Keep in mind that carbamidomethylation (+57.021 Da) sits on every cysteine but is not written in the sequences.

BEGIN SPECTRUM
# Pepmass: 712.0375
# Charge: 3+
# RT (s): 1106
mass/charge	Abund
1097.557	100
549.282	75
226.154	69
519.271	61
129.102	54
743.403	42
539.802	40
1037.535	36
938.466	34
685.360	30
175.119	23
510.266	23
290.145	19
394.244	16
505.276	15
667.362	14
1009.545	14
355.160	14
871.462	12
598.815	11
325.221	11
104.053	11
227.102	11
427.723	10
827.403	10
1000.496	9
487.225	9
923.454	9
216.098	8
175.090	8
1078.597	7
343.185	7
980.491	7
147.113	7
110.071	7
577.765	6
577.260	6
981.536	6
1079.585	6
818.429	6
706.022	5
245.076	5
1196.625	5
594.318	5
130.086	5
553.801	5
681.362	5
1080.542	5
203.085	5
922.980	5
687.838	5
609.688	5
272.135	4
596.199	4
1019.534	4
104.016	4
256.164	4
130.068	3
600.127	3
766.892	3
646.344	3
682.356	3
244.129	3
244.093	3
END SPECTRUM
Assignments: y1 (175.12), internal QS (216.10), internal PK (226.15), internal PE (227.10), internal DQ (244.09), internal ED (245.08), b2 (272.14), y2 (290.15), internal PKV (325.22), internal PEQ (355.16), y7-NH3^2 (427.72), b4 (487.23), b9-H2O^2 (510.27), b9^2 (519.27), y9^2 (549.28), y10^2 (598.82), y5 (646.34), b12-NH3^2 (687.84), y6 (743.40), y7 (871.46), b16^2 (922.98), b8 (938.47), b17^2 (980.49), y8 (1000.50), a9 (1009.55), b9-H2O (1019.53), b9 (1037.54), y9 (1097.56), y10 (1196.63)
Candidate peptides:
  RDQSPEPKVPEQPVKEDR, 0.99
Precursor mass error: +4.3 ppm | Matched intensity: 66% | Bonds covered: 10 of 17 | Protein match: A-kinase anchor protein 3 (AKAP3, O75969) | Species: Homo sapiens | Precursor neutral mass: 2133.091 Da

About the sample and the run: The sample comes from Homo sapiens. Recorded for this sample: material: ejaculated spermatozoa. Peptides were produced with trypsin as the protease. Fragmentation by HCD.